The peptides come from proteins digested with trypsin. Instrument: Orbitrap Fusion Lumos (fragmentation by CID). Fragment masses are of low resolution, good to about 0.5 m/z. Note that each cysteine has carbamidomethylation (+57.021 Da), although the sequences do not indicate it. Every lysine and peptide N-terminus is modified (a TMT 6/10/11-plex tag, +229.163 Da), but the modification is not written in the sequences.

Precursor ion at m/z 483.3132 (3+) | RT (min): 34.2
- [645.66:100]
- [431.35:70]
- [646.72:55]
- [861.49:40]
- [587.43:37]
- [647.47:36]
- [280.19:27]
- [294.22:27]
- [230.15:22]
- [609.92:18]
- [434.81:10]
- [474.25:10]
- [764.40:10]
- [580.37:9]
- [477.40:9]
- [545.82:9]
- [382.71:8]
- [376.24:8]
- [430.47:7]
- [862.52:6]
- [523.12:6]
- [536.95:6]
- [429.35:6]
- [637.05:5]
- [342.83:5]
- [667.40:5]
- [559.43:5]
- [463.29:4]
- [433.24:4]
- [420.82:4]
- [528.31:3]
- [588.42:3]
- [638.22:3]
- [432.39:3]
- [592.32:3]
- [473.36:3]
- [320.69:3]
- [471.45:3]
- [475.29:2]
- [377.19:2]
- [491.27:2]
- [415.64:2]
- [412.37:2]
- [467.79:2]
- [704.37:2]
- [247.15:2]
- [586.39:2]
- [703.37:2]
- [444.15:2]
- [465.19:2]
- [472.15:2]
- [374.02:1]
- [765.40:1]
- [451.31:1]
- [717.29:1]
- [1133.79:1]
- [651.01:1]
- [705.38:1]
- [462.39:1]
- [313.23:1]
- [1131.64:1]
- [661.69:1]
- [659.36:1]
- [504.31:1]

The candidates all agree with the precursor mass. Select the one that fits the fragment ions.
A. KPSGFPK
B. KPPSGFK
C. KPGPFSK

It's B: KPPSGFK. The number of matched b and y ions is 10 for A, 14 for B and 11 for C.

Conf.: 99%
Fragment ions: y6^2 431.35, y6 861.49, b1 587.43, b1^2 294.22, b4^2 434.81, y5 764.40, y3 580.37, p-H2O^3 477.40, y5^2 382.71, y1 376.24, y6 13C 862.52, b6^2 536.95, b2^2 342.83, a1 559.43, b5^2 463.29, b1 13C 588.42, y1 13C 377.19, y5 13C 765.40